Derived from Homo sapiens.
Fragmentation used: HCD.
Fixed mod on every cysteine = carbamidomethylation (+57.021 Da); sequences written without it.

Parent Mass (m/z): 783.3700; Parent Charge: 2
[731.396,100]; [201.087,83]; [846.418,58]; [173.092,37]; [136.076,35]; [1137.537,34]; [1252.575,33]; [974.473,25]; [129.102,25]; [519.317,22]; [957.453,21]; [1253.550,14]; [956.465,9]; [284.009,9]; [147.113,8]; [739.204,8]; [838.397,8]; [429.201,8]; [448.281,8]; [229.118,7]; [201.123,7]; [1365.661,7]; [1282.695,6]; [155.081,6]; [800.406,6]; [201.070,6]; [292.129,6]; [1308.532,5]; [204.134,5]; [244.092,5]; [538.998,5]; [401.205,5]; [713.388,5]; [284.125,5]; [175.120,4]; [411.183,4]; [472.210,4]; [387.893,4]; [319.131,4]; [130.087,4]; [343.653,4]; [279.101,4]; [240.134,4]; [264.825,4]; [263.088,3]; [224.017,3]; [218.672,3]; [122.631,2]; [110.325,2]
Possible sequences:
* AELDYQDPDATSLK, probability 0.99
Modifications: none | Formula: C67H104N16O27 | Calculated monoisotopic mass: 1564.7257 Da | Precursor mass error: -0.2 ppm | Matched intensity: 82% | From protein: Chromodomain-helicase-DNA-binding protein 1-like (CHD1L, Q86WJ1) | Protein positions: 705-718 | Taxon: Homo sapiens | Measured neutral mass: 1564.725 Da | Order not fixed by the main ion series: A1-E2, P8-D9, T11-L13
Marked peaks: y1-H2O 129.102; y1-NH3 130.087; Imm-Y 136.076; y1 147.113; a2 173.092; b2 201.087; int SL 201.123; int LD 229.118; int QD 244.092; int DY 279.101; int PDA 284.125; int YQ 292.129; a4 401.205; b4-H2O 411.183; b4 429.201; y4 448.281; y5 519.317; y7-H2O 713.388; y7 731.396; y8 846.418; y9-H2O 956.465; y9-NH3 957.453; y9 974.473; y10 1137.537; y11 1252.575; y12 1365.661